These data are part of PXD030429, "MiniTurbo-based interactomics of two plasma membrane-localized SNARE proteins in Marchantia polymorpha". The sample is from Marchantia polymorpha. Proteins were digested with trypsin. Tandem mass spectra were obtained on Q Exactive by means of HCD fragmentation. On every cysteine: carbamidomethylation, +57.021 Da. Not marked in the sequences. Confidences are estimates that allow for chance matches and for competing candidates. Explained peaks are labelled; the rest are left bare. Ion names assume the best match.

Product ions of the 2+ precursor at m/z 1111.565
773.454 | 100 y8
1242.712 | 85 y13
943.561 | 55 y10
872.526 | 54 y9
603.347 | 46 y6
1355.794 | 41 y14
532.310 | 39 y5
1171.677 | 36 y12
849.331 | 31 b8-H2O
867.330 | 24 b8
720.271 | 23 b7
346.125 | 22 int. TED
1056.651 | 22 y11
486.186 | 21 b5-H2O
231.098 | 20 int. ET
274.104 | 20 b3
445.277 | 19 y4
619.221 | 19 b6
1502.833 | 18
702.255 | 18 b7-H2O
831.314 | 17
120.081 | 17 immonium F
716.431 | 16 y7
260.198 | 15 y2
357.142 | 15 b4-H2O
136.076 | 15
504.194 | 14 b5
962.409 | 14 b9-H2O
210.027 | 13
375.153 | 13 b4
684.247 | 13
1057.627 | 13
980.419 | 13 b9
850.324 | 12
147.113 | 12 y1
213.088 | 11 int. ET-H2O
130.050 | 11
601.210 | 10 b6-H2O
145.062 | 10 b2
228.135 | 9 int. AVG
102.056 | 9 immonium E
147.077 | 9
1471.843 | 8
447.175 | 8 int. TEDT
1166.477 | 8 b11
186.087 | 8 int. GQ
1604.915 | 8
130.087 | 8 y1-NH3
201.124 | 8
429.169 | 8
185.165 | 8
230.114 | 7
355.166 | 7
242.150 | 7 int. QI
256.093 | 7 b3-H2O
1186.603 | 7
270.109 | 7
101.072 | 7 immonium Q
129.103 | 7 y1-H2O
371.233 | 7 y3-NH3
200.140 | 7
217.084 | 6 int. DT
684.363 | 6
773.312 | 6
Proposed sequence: SGETEDTFIADLAVGLASGQIK
Reliability: very strong, 99%
Alternative assignments: none found
Modifications: none
Chemical formula: C96H156N24O36
Share of listed intensity explained: 82%
Backbone bonds with an ion: 19 of 21
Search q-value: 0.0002
Protein match: phosphopyruvate hydratase (AXG93_2839s1230, A0A176VEL9)
Position in protein: 422-443
Measured neutral mass: 2221.115 Da
Order not shown by the fragments: S1-G2, G19-Q20